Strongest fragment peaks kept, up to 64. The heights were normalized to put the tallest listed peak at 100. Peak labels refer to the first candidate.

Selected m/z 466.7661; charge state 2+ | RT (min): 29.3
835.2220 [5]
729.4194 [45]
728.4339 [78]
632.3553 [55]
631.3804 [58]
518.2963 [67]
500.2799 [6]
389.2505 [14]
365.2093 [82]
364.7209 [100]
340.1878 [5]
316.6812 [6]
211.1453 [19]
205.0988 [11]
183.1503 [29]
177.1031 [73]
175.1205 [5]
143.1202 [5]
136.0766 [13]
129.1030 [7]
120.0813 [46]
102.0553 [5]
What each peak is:
  175.1205 y1 +R
  389.2505 y3 +LT
  518.2963 y4 +E
  631.3804 y5 +L
  728.4339 y6 +P
  364.7209 y6++
  205.0988 b2 +GF
  177.1031 a2
  183.1503 internal PL-CO
  211.1453 internal PL
  340.1878 internal PLE
  102.0553 imm(E)
  120.0813 imm(F)
Top candidate: GFPLELTR
Assignment confidence: 0.99
Modifications: none
Monoisotopic mass: 931.5127 Da
Share of listed intensity explained: 69%
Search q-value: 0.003
Observed mass: 931.518 Da
Termini: one end was not made by the enzyme
Order not fixed by the main ion series: G1-F2, L6-T7

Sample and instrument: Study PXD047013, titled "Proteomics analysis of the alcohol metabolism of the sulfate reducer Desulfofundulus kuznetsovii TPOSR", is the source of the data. Organism: Desulfofundulus sp. TPOSR. The sample: strain: TPOSR (DSM 110707); genome: GCF_011393055.1; material: cells; treatment: methanol (20 mM) as electron donor; time: mid-exponential phase. Protease used: trypsin. Instrument and fragmentation method: Orbitrap Exploris 480, HCD.